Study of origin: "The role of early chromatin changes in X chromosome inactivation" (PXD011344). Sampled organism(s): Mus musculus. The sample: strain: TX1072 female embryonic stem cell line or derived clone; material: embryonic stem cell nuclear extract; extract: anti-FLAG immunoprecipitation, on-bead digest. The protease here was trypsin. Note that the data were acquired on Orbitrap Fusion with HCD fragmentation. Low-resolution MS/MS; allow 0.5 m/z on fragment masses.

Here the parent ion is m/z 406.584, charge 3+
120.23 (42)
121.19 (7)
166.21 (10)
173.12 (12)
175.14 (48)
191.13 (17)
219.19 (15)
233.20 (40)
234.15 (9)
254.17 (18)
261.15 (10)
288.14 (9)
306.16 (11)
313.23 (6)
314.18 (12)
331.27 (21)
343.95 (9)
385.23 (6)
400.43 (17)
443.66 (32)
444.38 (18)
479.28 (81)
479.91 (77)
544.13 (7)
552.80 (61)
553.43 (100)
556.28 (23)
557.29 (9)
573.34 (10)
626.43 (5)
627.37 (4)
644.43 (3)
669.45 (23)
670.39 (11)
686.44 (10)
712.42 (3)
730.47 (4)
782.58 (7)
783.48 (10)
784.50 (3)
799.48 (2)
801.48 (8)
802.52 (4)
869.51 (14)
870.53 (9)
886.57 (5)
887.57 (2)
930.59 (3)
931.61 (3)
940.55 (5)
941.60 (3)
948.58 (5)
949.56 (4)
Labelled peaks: y(1) = 175.14; y(2) = 331.27; y(2)^2 = 166.21; y(4) = 573.34; y(5) = 686.44; y(5)^2 = 343.95; y(6) = 799.48; y(6)^2 = 400.43; y(7) = 886.57; y(7)^2 = 443.66; y(8)^2 = 479.28; y(9)^2 = 552.80; b(2) = 261.15; b(8) = 887.57; y(2)-H2O = 313.23; y(4)-NH3 = 556.28; y(5)-NH3 = 669.45; y(6)-NH3 = 782.58; y(8)-NH3 = 940.55; a(2) = 233.20; b(8)-H2O or y(7)-NH3 = 869.51; imm. F = 120.23; y(4)-NH3 iso1 = 557.29; y(5)-NH3 iso1 = 670.39; y(8)-NH3 iso1 = 941.60
Candidate: IFASLLLERR
Confidence: 99%
Lower-ranked matches: none in contention
Elemental formula: C56H96N16O14
Theoretical neutral mass: 1216.7292 Da
Explained intensity: 56%
From protein: DENN domain-containing protein 2B (Dennd2b, Q924W7)
Location: 886-895
Organism: Mus musculus
Stretches of unproven order: L7-E8